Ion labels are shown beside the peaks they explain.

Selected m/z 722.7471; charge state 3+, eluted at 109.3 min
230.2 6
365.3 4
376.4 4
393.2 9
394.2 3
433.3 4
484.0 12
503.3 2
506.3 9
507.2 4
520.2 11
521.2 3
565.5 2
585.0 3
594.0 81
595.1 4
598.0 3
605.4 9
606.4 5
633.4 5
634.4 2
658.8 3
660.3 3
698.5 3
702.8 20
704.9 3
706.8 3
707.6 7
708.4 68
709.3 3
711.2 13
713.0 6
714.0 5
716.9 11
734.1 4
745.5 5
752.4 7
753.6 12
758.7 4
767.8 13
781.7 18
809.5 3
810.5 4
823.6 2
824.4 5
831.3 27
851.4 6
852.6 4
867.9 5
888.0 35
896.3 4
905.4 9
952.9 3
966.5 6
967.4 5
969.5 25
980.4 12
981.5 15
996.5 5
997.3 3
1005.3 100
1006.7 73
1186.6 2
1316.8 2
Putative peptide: no reliable match
Observed mass: 2165.219 Da

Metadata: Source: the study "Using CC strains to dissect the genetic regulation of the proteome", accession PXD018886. Origin (species): Mus musculus. Liver lysed in urea/EPPS, reduced, alkylated, Lys-C/trypsin digested, TMT11plex labelled with pooled reference channel, basic pH reversed-phase fractionation (12 of 24 fractions), nanoLC on Accucore C18, Orbitrap Fusion Lumos SPS-MS3. Sample conditions: material: liver; strain: Collaborative Cross inbred strains (mixed); mixed: 10 Collaborative Cross mice of both sexes plus pooled reference channel. The protease here was trypsin. The instrument was Orbitrap Fusion Lumos, and the fragmentation method was CID. Fragment tolerance: 0.5 m/z.